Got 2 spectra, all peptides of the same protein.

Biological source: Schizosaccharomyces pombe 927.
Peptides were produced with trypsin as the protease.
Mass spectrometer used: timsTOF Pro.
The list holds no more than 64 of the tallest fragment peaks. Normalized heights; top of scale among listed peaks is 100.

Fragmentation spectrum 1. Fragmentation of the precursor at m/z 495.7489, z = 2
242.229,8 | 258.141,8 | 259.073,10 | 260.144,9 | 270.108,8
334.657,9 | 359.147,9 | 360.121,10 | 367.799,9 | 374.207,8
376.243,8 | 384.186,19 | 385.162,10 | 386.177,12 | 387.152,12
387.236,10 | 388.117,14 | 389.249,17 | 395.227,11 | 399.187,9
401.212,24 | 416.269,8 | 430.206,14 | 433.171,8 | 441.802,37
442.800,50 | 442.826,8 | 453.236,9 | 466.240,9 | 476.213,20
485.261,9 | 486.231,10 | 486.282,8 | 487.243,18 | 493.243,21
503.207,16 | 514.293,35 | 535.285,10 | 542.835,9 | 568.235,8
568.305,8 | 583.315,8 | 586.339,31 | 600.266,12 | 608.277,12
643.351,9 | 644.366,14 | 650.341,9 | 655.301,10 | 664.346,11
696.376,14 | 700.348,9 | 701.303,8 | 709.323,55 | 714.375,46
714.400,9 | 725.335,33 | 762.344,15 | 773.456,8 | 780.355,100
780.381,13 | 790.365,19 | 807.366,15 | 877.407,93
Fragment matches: 493.243 = y4, 709.323 = y6 +TD, 780.355 = y7 +A, 877.407 = y8 +P, 260.144 = y2-H2O, 476.213 = y4-NH3, 762.344 = y7-H2O, 430.206 = y8-H2O 2+, 600.266 = int PATDQS
Potential peptides:
1) IPATDQSMK - very high, 99%

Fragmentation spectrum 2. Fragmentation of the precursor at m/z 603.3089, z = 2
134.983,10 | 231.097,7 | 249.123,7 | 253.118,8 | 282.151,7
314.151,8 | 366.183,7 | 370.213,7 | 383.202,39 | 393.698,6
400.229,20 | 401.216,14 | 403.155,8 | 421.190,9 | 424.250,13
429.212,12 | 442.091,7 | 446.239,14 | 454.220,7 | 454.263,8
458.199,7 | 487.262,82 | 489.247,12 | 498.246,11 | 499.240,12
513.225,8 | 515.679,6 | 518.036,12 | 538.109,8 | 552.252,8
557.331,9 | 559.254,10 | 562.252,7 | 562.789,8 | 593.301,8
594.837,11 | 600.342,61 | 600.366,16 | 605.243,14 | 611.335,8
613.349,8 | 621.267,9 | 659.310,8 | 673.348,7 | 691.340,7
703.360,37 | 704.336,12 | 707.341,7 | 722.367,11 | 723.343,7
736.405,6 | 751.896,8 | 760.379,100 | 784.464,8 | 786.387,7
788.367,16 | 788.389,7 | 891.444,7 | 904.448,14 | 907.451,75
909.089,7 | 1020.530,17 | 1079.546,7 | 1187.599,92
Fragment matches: 400.229 = y3 +PQR, 487.262 = y4 +S, 600.342 = y5 +I, 760.379 = y6 +C(cam), 907.451 = y7 +F, 454.220 = y7 2+, 1020.530 = y8 +I, 446.239 = b4, 383.202 = y3-NH3, 429.212 = b4-NH3, 788.367 = b7-H2O, 421.190 = int IFC(cam)
Potential peptides:
1) QGIFC(cam)ISPQR - very high, 99%

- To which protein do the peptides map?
  Probable cation-transporting ATPase C1672.11c (SPCC1672.11c, O74431).

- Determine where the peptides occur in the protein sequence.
  IPATDQSMK (449-457), QGIFCISPQR (597-606).

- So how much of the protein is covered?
  19 of 1315 amino acid residues (1%).